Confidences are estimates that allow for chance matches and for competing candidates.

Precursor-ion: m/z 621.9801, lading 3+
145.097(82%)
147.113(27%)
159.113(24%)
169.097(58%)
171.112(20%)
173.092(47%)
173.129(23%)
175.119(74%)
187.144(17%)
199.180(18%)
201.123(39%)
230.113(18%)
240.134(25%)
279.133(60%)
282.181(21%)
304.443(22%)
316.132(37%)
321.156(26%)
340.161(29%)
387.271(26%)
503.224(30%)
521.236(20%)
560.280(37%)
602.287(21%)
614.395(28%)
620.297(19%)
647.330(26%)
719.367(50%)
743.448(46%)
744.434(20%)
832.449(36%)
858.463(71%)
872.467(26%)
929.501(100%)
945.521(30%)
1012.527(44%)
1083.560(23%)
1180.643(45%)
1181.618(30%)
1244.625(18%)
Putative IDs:
  TAGGAYVPAM[Oxidation]ADENIIVR	98%
PTMs: oxidation on M10; Elemental formula: C80H130N22O27S; Monoisotopic mass: 1862.9196 Da; Precursor mass error: -0.6 ppm; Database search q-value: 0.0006; Source protein: Methylcrotonoyl-CoA carboxylase beta chain, mitochondrial (MCCC2, Q9HCC0); Position in protein: 217-234; Taxon: Homo sapiens; Termini: one end was not made by the enzyme; Order not fixed by the main ion series: T1-A2, G4-Y6, P8-M10, N14-I15, I16-V17
Interpreted peaks: y1 +R (175.12) | y3 +IV (387.27) | y5 +NI (614.40) | y6 +E (743.45) | y7 +D (858.46) | y8 +A (929.50) | y11 +PAM[Oxidation] (1244.63) | b2 +TA (173.09) | b3 +G (230.11) | b6 +GAY (521.24) | b7 +V (620.30) | b5-H2O (340.16) | b6-H2O (503.22) | b7-H2O (602.29) | a2 (145.10) | int PA (169.10) | int PAM[Oxidation] (316.13)

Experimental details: Organism(s): Homo sapiens. Recorded for this sample: material: cells; extract: streptavidin pull-down of biotinylated proteins. Peptides were produced with trypsin as the protease. The experiment used Q Exactive HF as its mass spectrometer. The peak lists were processed by MaxQuant, which moves fragments of known charge to their 1+ m/z.